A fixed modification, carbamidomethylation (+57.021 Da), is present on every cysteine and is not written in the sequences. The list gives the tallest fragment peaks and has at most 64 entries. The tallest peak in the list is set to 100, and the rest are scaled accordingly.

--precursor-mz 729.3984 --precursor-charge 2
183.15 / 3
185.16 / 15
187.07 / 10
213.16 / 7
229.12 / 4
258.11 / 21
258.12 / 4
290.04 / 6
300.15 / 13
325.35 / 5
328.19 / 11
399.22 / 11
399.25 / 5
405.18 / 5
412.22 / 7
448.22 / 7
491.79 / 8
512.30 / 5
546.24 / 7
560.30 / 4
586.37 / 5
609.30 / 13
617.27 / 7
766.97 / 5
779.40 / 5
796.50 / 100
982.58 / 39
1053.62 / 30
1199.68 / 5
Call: GEAFAWPIQGLIR
Est. probability: 0.99
Runners-up: none found
Mods: none; Calculated mass: 1456.7827 Da; Bond coverage: 6 of 12; Observed mass: 1456.782 Da; Peptide ends: one end was not made by the enzyme; Order taken from the database: G1-E2, P7-I8, Q9-R13
Marked peaks:
183.15 / 3 (none)
185.16 / 15 (none)
187.07 / 10 (b2)
213.16 / 7 (none)
229.12 / 4 (none)
258.11 / 21 (b3)
258.12 / 4 (internal AW)
290.04 / 6 (none)
300.15 / 13 (none)
325.35 / 5 (none)
328.19 / 11 (none)
399.22 / 11 (none)
399.25 / 5 (none)
405.18 / 5 (b4)
412.22 / 7 (none)
448.22 / 7 (none)
491.79 / 8 (y8²⁺)
512.30 / 5 (none)
546.24 / 7 (none)
560.30 / 4 (none)
586.37 / 5 (y5)
609.30 / 13 (none)
617.27 / 7 (none)
766.97 / 5 (none)
779.40 / 5 (none)
796.50 / 100 (y7)
982.58 / 39 (y8)
1053.62 / 30 (y9)
1199.68 / 5 (none)

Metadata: The specimen is from Thermochaetoides thermophila. Protein cleavage by trypsin. Fragment spectra were generated by HCD and measured on Orbitrap Fusion Lumos.